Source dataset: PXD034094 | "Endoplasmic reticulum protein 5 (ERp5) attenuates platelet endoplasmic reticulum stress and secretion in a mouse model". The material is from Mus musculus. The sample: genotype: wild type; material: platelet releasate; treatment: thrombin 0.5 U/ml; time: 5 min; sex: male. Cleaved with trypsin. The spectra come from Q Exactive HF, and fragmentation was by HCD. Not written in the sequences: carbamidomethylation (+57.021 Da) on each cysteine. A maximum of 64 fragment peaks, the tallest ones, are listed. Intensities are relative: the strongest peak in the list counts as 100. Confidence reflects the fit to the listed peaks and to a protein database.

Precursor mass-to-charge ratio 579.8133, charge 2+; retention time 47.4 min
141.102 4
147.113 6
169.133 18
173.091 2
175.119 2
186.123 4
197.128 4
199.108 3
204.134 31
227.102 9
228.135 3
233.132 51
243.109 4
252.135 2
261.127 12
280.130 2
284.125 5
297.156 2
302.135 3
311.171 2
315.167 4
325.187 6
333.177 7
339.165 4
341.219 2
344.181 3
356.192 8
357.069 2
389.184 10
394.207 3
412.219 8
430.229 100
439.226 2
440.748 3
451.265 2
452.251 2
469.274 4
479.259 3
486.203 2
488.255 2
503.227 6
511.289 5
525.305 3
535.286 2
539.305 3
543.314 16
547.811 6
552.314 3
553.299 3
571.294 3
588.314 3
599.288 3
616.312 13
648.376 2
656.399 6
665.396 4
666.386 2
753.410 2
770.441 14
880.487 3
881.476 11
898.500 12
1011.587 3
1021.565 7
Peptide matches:
1) M[Oxidation]LQNLLPEGK (prob. 0.99)
PTMs: oxidation on M1 | Chemical formula: C50H87N13O16S | Error: +0.5 ppm | Matched intensity: 83% | Backbone bonds with an ion: 9 of 9 | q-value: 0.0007 | Protein: Carboxylesterase 1C (Ces1c, P23953) | Protein positions: 350-359 | Organism: Mus musculus | Peptide ends: one end was not made by the enzyme
Fragment assignments: 147.113 (y1), 186.123 (y2-H2O), 197.128 (b2-CH4SO), 199.108 (int PE-CO), 204.134 (y2), 227.102 (int PE), 228.135 (int NL), 233.132 (a2), 243.109 (int QN), 261.127 (b2), 284.125 (int PEG), 315.167 (y3-H2O), 325.187 (b3-CH4SO), 333.177 (y3), 341.219 (int NLL), 356.192 (int LQN), 389.184 (b3), 412.219 (y4-H2O), 430.229 (y4), 439.226 (b4-CH4SO), 440.748 (y8-H2O(2+)), 469.274 (int LQNL), 486.203 (b4-NH3), 503.227 (b4), 525.305 (y5-H2O), 543.314 (y5), 547.811 (precursor-CH4SO(2+)), 552.314 (b5-CH4SO), 571.294 (precursor-NH3(2+)), 588.314 (a5), 599.288 (b5-NH3), 616.312 (b5), 656.399 (y6), 665.396 (b6-CH4SO), 753.410 (y7-NH3), 770.441 (y7), 880.487 (y8-H2O), 881.476 (y8-NH3), 898.500 (y8), 1011.587 (y9)